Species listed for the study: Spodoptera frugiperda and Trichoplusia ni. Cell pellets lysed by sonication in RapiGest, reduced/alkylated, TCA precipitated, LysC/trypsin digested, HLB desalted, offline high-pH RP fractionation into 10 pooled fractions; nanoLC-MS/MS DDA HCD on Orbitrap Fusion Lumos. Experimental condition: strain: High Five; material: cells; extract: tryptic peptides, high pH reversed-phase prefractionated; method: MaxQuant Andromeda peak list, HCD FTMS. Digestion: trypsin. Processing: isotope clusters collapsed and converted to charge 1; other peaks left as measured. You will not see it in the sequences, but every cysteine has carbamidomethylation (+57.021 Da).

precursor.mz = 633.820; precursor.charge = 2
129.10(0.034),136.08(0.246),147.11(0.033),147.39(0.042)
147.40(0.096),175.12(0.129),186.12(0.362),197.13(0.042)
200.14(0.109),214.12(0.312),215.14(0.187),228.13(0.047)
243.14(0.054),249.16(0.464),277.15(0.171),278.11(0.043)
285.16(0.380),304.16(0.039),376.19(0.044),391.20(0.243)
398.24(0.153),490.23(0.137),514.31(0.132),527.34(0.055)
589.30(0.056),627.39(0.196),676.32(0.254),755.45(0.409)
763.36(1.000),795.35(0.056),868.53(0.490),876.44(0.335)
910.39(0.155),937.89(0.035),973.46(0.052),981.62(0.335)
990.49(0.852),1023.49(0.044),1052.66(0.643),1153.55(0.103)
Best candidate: LYNLSSVGEER
Chance of being right: 0.99
Other candidates: none in contention
Modifications: none | Formula: C54H87N15O20 | Calculated mass: 1265.6252 Da | Bonds covered: 9 of 10 | Source protein: Chromatin-remodeling ATPase INO80 (LOC113499600, A0A7E5W5J5) | Position in protein: 87-97 | Taxon: Trichoplusia ni | Neutral mass: 1265.625 Da | Order not shown by the fragments: G8-E9
Assignments:
136.08  imm Y
175.12  y1
200.14  internal NL-CO
228.13  internal NL
249.16  a2
277.15  b2
278.11  internal YN
304.16  y2
391.20  b3
490.23  y4
589.30  y5
676.32  y6
763.36  y7
876.44  y8
973.46  y9-NH3
990.49  y9
1153.55  y10